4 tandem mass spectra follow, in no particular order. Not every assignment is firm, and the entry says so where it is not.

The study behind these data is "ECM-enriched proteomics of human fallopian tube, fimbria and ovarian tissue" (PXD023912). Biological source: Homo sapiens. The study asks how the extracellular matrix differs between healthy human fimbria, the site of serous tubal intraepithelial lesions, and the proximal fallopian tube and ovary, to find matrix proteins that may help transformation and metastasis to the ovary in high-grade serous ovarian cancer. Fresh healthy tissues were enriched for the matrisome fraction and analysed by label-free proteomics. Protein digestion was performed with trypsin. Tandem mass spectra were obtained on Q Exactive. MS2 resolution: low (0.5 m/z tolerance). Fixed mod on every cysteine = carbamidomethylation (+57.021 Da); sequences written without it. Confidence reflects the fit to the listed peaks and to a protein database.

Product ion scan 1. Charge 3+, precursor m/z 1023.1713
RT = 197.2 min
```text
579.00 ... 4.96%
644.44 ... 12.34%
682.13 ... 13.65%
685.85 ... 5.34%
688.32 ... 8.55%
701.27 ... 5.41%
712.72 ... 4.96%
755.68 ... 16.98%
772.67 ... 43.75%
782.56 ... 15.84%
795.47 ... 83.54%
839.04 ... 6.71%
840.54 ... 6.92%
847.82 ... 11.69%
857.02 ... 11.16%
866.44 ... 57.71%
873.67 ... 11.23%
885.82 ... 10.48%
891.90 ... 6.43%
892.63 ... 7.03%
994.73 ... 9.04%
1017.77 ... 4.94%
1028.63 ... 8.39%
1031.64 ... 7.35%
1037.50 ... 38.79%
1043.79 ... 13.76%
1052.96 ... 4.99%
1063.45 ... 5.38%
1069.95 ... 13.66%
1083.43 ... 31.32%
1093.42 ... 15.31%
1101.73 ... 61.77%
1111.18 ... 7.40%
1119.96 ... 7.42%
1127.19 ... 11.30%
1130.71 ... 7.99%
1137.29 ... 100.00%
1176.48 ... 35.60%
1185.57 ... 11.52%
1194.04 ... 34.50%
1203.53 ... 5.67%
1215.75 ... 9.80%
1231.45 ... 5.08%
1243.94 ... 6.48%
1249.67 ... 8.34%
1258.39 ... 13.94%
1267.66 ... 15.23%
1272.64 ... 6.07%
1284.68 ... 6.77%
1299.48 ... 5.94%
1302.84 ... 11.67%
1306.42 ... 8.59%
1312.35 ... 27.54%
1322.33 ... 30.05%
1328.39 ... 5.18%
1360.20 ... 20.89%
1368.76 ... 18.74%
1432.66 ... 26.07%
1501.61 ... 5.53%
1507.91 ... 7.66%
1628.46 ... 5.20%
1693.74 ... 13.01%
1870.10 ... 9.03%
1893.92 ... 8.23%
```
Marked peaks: 644.44 y6, 682.13 b6, 772.67 y7, 795.47 b7, 839.04 b15-H2O++, 847.82 b15++, 866.44 b8, 873.67 y16++, 1028.63 y19-H2O++, 1037.50 y19++, 1043.79 y10, 1063.45 b10-H2O, 1083.43 b20-H2O++, 1101.73 y20++, 1137.29 y21++, 1194.04 y22++, 1203.53 b22-H2O++, 1267.66 b23-H2O++, 1284.68 y12-H2O, 1302.84 y12, 1312.35 b24++, 1322.33 y24++, 1368.76 b25++, 1432.66 b26++, 1893.92 b17
Best candidate: (-17.03)-QALEEQLAQSLQDQEAQMGTLQQALQGK
Chance of being right: 0.90
Alternatives: nothing close
PTMs: cyclisation to pyroglutamate on the N-terminus

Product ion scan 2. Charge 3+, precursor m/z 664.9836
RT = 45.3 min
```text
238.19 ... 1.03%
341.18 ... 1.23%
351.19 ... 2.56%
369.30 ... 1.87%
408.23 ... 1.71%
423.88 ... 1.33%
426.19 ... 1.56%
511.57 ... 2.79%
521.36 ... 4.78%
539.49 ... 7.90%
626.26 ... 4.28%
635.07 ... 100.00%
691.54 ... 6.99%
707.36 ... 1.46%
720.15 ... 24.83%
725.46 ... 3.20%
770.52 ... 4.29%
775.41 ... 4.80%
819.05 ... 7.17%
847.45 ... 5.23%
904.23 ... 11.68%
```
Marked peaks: 351.19 b6++, 635.07 b11++, 720.15 y13++, 725.46 y7
Best candidate: SEHTVFIMPPEPPPDDGK
Chance of being right: 0.60
Alternatives: nothing close

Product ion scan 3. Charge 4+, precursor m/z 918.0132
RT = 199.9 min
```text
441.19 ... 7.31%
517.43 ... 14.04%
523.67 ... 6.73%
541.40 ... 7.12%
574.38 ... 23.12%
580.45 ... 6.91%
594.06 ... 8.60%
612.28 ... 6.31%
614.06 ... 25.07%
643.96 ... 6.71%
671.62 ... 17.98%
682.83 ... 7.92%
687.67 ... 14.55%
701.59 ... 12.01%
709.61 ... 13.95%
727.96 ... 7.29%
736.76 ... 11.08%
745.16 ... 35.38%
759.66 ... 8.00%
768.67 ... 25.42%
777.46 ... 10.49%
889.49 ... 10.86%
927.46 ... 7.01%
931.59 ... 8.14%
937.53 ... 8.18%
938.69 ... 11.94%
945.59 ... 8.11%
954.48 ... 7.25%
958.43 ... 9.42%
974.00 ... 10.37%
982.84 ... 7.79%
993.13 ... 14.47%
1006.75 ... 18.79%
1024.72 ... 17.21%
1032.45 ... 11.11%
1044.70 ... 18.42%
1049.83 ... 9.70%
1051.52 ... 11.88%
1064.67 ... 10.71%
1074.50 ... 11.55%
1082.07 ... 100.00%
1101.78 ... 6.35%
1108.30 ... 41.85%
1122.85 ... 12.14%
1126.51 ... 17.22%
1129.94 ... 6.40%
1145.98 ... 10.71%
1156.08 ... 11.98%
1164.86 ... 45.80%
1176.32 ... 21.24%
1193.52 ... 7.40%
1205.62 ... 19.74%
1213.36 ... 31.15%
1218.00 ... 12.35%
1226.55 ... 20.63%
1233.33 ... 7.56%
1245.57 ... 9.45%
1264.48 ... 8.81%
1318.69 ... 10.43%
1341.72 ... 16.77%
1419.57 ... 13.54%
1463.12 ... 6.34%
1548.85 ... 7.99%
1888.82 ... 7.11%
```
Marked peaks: 517.43 y4, 541.40 b6, 574.38 y5, 580.45 b7-H2O, 614.06 y12++, 671.62 y13++, 727.96 y14++, 777.46 y15++, 958.43 y9, 993.13 b21-H2O++, 1024.72 y20-H2O++, 1049.83 b22-H2O++, 1082.07 y21++, 1108.30 b23++, 1164.86 b24++, 1176.32 y23++, 1205.62 b13, 1213.36 b25-H2O++, 1226.55 y12, 1318.69 b14, 1341.72 y13, 1548.85 b32++
Best candidate: ALLAATGPNLPSVLTSPLGTQLVLDPGNSALLGCPIK
Chance of being right: 0.90
Alternatives: nothing close
PTMs: only the fixed ones

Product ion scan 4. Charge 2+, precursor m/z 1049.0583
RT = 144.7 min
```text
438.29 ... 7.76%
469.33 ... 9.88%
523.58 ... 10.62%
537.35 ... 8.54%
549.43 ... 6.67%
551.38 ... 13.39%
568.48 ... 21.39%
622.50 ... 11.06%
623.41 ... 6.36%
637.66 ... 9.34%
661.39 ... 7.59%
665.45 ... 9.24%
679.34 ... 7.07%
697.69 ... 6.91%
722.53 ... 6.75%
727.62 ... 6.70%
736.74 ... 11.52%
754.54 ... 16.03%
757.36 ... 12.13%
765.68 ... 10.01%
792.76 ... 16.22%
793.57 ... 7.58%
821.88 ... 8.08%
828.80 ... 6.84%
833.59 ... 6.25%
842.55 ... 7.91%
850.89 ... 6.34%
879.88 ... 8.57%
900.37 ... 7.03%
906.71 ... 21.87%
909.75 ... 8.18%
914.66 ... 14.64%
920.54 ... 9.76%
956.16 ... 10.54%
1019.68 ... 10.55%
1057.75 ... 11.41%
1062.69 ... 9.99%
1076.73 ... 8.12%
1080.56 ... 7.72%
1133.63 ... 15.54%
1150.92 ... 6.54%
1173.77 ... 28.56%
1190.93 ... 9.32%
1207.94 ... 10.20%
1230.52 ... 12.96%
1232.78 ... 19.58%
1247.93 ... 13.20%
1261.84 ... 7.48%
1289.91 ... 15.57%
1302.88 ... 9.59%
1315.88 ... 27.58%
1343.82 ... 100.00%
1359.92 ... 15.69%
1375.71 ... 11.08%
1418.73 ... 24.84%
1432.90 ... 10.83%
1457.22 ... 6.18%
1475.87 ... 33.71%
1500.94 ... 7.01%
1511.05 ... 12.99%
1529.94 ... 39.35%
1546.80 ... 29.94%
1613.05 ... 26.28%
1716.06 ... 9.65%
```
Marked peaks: 551.38 y5, 727.62 y14-H2O++, 736.74 y14++, 754.54 b7, 920.54 y18++, 1133.63 y11, 1343.82 y13, 1529.94 b15-NH3, 1546.80 b15
Best candidate: KETAPVQLPVSGPELAAMMK
Chance of being right: 0.90
Alternatives: nothing close
PTMs: none